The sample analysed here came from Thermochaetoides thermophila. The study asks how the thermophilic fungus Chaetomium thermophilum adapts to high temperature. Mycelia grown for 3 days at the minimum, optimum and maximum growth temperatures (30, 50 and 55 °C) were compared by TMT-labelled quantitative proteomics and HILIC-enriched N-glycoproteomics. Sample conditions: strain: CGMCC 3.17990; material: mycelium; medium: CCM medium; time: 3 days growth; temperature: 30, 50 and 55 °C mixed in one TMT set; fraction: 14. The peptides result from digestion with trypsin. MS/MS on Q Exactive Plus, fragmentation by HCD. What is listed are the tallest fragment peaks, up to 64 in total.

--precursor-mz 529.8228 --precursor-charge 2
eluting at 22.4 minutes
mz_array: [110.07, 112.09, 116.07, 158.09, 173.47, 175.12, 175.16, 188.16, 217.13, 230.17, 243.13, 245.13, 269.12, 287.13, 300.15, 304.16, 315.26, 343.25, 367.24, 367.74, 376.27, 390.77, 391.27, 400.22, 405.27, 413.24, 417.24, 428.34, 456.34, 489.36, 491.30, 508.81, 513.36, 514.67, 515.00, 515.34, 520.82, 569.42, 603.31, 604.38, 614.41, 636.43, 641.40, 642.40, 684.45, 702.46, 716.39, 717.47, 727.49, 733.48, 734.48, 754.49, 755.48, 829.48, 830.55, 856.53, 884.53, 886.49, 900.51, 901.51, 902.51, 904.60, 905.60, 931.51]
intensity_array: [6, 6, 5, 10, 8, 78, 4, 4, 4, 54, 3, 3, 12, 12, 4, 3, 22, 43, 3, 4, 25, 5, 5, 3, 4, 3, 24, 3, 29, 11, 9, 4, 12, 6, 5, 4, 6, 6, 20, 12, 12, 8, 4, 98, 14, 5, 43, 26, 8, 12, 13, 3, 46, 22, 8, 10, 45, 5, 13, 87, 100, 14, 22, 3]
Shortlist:
* [+229.1629]-LLGEIER | fairly confident, 85%
* [+229.1629]-LLGELER | doubtful, 10%
Mods: a TMT 6/10/11-plex tag on the N-terminus; Monoisotopic mass: 1057.6334 Da; Intensity explained: 54%; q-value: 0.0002; Observed mass: 1057.631 Da; Stretches of unproven order: none
Annotated peaks under the best match:
mz,ion
642.40,b4
175.12,y1
230.17,tag ion
755.48,b5
884.53,b6
343.25,b1
716.39,y6
456.34,b2
417.24,y3
315.26,a1
603.31,y5
614.41,a4
287.13,y2-NH3
513.36,b3
158.09,y1-NH3
856.53,a6
727.49,a5
112.09,imm R-NH3
520.82,precursor-H2O 2+
300.15,LGE internal
304.16,y2
243.13,EI internal
400.22,y3-NH3
413.24,LGEI internal
428.34,a2